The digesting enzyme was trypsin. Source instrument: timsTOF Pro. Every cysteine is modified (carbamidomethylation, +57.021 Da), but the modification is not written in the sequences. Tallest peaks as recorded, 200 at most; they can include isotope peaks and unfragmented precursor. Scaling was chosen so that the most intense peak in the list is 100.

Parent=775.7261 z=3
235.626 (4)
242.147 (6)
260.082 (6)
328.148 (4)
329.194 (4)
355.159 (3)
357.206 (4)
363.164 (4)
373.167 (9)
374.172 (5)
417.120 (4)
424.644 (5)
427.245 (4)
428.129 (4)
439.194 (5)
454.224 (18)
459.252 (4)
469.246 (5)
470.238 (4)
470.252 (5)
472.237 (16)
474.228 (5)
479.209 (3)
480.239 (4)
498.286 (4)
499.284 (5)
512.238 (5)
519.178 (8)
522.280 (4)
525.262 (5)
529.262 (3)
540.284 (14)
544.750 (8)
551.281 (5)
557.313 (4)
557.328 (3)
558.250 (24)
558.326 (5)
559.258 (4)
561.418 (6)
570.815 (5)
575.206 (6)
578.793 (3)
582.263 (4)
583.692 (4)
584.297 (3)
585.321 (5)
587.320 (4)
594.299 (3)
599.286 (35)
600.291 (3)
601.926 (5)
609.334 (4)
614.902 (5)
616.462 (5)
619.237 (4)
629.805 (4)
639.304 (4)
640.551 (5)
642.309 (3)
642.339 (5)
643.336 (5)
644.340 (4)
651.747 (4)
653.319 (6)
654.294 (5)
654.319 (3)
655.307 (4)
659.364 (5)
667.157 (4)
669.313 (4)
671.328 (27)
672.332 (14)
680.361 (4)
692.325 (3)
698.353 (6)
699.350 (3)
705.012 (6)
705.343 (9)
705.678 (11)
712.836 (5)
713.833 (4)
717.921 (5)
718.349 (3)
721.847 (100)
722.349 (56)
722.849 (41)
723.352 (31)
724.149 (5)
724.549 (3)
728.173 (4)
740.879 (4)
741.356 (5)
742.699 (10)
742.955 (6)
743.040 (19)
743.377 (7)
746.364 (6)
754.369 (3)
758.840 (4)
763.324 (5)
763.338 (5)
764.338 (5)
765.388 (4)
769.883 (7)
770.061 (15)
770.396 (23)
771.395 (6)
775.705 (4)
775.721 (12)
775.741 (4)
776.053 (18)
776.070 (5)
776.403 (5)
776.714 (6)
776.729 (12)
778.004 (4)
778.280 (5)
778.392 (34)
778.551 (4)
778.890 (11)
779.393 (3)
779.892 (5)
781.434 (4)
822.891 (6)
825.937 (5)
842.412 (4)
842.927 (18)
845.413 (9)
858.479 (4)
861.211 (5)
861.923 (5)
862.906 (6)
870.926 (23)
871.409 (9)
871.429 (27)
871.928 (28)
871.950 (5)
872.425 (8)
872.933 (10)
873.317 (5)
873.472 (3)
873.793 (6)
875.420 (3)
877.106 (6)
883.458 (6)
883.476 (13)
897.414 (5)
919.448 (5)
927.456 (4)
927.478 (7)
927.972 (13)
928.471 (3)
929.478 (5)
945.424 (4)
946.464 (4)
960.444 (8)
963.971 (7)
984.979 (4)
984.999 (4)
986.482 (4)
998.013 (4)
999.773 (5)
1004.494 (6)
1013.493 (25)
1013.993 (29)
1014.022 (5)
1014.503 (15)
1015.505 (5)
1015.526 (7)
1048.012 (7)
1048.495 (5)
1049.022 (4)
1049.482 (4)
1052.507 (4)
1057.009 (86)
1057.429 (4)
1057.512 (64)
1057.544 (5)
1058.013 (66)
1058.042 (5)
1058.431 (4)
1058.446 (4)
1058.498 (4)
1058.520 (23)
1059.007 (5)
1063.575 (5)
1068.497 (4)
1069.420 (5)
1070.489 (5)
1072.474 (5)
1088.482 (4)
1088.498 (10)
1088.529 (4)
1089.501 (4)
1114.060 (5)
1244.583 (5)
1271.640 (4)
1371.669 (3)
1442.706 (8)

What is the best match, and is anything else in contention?
VLSGDLGQLPTGVQDFVEHSAR
How sure: near certain

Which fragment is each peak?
[(235.626, "y4^2"), (242.147, "int QL"), (357.206, "b4"), (373.167, "int LSGD"), (454.224, "b5-H2O"), (470.252, "y4"), (472.237, "b5"), (544.750, "y9^2"), (557.328, "a6"), (582.263, "y5-NH3"), (585.321, "b6"), (594.299, "y10^2"), (599.286, "y5"), (600.291, "y5+i"), (642.339, "b7"), (698.353, "y6"), (699.350, "y6+i"), (705.012, "y20^3"), (705.343, "y20^3+i"), (705.678, "y20^3+2i"), (712.836, "y13-H2O^2"), (721.847, "y13^2"), (722.349, "y13^2+i"), (722.849, "y13^2+2i"), (723.352, "y13^2+3i"), (742.699, "y21^3"), (743.040, "y21^3+i"), (743.377, "y21^3+2i"), (769.883, "y14-NH3^2"), (770.061, "prec-NH3^3"), (770.396, "b8"), (771.395, "b8+i"), (775.721, "prec^3"), (776.053, "prec^3+i"), (778.392, "y14^2"), (778.890, "y14^2+i"), (779.393, "y14^2+2i"), (779.892, "y14^2+3i"), (842.412, "y15^2"), (845.413, "y7"), (861.923, "y16-H2O^2"), (870.926, "y16^2"), (871.429, "y16^2+i"), (871.928, "y16^2+2i"), (872.425, "y16^2+3i"), (883.476, "b9"), (927.478, "y17^2"), (927.972, "y17^2+i"), (928.471, "y17^2+2i"), (960.444, "y8"), (984.979, "y18^2"), (1004.494, "y19-H2O^2"), (1013.493, "y19^2"), (1013.993, "y19^2+i"), (1014.503, "y19^2+2i"), (1048.012, "y20-H2O^2"), (1048.495, "y20-NH3^2"), (1057.009, "y20^2"), (1057.512, "y20^2+i"), (1058.013, "y20^2+2i"), (1063.575, "b11-H2O"), (1070.489, "y9-H2O"), (1088.498, "y9"), (1089.501, "y9+i"), (1244.583, "y11"), (1442.706, "y13")]